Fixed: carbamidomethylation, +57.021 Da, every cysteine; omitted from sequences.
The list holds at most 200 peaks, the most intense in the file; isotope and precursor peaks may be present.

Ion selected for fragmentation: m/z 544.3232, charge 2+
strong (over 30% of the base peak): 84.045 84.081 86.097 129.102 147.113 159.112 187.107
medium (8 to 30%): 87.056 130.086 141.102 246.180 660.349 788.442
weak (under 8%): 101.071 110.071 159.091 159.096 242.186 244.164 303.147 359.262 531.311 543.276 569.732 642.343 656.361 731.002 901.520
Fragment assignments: 147.113 [y1], 246.180 [y2], 359.262 [y3], 531.311 [y5], 660.349 [y6], 788.442 [y7], 901.520 [y8], 187.107 [b2], 129.102 [y1-H2O], 130.086 [y1-NH3], 642.343 [y6-H2O], 159.112 [a2], 242.186 [internal LK], 84.045 [E-H2O immonium], 84.081 [K-NH3 immonium], 86.097 [L/I immonium]
Possible peptides:
1. SVLKEGDIVK (prob. 99%)
PTMs: none; Monoisotopic mass: 1086.6285 Da; Error: +3.1 ppm; Explained intensity: 87%; Cleavages seen: 7 of 9; Precursor neutral mass: 1086.632 Da

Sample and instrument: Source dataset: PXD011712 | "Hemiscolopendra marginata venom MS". The sample was obtained from Hemiscolopendra marginata. Sample conditions: material: whole venom; treatment: spiked with E. coli protein standards. The proteins were cleaved with trypsin. The spectra were recorded on Q Exactive.